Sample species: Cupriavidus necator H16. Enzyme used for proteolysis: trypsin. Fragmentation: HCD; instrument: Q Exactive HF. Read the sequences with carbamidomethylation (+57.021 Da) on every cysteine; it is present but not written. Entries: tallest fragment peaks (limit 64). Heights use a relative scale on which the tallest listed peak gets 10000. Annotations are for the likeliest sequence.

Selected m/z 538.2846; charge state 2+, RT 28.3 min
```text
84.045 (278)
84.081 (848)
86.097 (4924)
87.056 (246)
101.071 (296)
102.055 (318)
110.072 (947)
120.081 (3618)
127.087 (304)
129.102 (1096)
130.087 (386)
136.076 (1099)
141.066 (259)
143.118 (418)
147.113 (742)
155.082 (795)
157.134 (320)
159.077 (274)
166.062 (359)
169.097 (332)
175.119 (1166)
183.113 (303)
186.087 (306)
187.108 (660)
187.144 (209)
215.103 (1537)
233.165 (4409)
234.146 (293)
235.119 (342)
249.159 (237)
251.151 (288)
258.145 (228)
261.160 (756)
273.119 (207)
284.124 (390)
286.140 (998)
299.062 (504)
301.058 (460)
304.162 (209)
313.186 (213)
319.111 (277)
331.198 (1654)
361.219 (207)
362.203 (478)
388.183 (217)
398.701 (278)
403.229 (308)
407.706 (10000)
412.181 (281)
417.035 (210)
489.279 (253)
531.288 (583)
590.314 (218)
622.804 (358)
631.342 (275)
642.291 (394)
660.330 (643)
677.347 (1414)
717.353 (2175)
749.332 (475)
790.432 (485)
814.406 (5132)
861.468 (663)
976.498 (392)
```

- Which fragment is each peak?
  - y1, 147.113
- y3, 362.203
- y5, 590.314
- y6, 677.347
- y7, 790.432
- y8, 861.468
- y9, 976.498
- b2, 215.103
- b3, 286.140
- y1-H2O, 129.102
- y1-NH3, 130.087
- a2, 187.108
- a3, 258.145
- immonium E-H2O, 84.045
- immonium K-NH3, 84.081
- immonium L/I, 86.097
- immonium Q, 101.071
- immonium E, 102.055

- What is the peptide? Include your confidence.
  - VN(deam)ALSEVSQK (prob. 99%)

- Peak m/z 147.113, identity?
  The signal at m/z 147.113 is annotated y1: the last residue (K), charge 1+.

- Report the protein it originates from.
  Chaperone protein DnaK (dnaK, Q0K757), residues 589 to 598.

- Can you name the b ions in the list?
  b2 and b3.

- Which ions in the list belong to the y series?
  y1, y3, y5, y6, y7, y8 and y9.